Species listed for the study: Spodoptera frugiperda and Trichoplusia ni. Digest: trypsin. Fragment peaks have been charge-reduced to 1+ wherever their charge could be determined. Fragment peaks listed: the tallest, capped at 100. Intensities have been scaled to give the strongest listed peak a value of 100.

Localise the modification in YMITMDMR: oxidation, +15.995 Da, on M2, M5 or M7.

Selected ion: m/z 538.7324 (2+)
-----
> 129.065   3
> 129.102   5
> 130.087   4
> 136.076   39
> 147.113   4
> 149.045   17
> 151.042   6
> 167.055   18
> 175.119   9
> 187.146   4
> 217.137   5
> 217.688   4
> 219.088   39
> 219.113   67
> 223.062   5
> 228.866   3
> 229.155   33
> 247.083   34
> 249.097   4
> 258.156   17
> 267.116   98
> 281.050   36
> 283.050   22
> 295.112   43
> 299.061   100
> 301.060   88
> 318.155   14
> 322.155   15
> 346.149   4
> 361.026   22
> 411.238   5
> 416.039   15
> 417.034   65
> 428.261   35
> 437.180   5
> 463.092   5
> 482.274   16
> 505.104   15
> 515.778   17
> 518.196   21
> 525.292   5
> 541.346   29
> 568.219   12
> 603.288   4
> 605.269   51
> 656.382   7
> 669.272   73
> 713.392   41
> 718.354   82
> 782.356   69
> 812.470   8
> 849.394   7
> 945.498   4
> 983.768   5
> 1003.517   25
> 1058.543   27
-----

It is M7, and not M5, that fits y(2) at 322.155 and y(3) at 437.180. The evidence from b(2) at 295.112, y(5) at 669.272 and y(6) at 782.356 fits M7 and not M2. The answer is M7, corresponding to YMITMDM(+15.99)R.

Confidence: firm, 99%
What each peak is: y(1) at 175.119; y(2) at 322.155; y(3) at 437.180; y(4) at 568.219; y(5) at 669.272; y(6) at 782.356; b(2) at 295.112; y(2)-CH4SO at 258.156; y(5)-CH4SO at 605.269; y(6)-CH4SO at 718.354; y(7)-CH4SO at 849.394; a(2) at 267.116; immonium Y at 136.076